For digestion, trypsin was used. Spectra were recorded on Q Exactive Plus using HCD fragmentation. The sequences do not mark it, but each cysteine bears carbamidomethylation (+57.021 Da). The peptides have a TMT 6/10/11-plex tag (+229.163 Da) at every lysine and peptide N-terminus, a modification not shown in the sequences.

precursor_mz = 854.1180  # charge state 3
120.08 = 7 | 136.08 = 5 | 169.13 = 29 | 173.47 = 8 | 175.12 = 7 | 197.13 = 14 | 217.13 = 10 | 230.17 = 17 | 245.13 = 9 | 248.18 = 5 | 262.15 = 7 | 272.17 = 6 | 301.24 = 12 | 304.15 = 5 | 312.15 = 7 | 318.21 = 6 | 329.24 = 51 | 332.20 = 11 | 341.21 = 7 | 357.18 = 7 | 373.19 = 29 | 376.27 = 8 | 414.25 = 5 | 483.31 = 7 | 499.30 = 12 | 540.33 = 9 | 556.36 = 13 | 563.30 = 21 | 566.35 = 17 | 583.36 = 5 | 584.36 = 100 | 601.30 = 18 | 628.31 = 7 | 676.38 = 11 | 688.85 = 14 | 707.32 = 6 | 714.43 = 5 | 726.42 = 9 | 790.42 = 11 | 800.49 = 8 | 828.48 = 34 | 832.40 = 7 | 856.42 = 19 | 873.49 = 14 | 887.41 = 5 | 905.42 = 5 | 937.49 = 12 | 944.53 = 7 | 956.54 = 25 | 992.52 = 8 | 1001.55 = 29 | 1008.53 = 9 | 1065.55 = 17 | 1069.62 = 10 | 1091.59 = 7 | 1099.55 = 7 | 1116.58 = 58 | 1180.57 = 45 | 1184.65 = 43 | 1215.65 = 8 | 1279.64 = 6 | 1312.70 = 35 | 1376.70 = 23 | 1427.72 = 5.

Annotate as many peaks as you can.
y1 +R at 175.12; y5 at 563.30; y6 +I at 676.38; y7 +N at 790.42; y8 +F at 937.49; y9 +A at 1008.53; y10 +G at 1065.55; y11 +N[Deamidated] at 1180.57; y12 +V at 1279.64; y13 +P at 1376.70; y13++ at 688.85; b1 +V at 329.24; b3 +PG at 483.31; b4 +T at 584.36; b6 +PF at 828.48; b7 +Q at 956.54; b8 +L at 1069.62; b9 +D at 1184.65; y4-NH3++ at 245.13; y5-CH4SO at 499.30; y7-CH4SO at 726.42; y8-CH4SO at 873.49; y9-CH4SO at 944.53; y10-CH4SO at 1001.55; y11-CH4SO at 1116.58; y12-CH4SO at 1215.65; y13-CH4SO at 1312.70; y14-CH4SO at 1427.72; b4-H2O at 566.35; a1 at 301.24; a4 at 556.36; a6 at 800.49; int. PV-CO at 169.13; int. PV at 197.13; int. DPV at 312.15; int. QLD at 357.18; int. PFQ at 373.19; int. PFQLD at 601.30; int. PGTPFQ at 628.31; imm F at 120.08; tag ion at 230.17

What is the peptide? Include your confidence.
VPGTPFQLDPVN[Deamidated]GAFNIGAM[Oxidation]IR (secure)